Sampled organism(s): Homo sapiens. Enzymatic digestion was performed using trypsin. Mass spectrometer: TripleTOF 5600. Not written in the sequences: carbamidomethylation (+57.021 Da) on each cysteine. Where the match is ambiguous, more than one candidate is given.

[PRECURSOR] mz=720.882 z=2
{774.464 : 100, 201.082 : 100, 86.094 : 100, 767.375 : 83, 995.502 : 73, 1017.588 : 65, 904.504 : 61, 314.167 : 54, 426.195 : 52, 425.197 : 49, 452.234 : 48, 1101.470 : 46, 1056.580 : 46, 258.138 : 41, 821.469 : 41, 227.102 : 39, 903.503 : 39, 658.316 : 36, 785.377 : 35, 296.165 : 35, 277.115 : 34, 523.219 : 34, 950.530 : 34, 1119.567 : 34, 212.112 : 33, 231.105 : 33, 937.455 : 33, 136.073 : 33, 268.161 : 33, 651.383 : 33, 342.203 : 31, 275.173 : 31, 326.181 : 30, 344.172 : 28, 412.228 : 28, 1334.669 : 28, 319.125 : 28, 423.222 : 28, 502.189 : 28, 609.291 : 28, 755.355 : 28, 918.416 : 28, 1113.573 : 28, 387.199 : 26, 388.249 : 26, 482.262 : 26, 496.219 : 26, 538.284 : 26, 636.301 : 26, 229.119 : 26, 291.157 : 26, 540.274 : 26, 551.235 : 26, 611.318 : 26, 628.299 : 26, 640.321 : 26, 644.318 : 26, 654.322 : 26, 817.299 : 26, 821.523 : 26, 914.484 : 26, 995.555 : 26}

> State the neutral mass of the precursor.
Neutral mass: 1439.749 Da; formula: (m/z − 1.00728) × 2.

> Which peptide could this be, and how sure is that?
[Gln->pyro-Glu]-QLAELETWVIQK 98%

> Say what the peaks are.
86.094: imm. L/I, 268.161: a3, 275.173: y2, 296.165: b3, 388.249: y3, 425.197: b4, 538.284: b5, 774.464: y6, 903.503: y7, 937.455: b8-NH3

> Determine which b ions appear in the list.
b3, b4 and b5.

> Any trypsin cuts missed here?
Zero.

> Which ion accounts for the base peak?
That's y6 at m/z 774.464, in other words the last 6 residues (TWVIQK), charge 1+.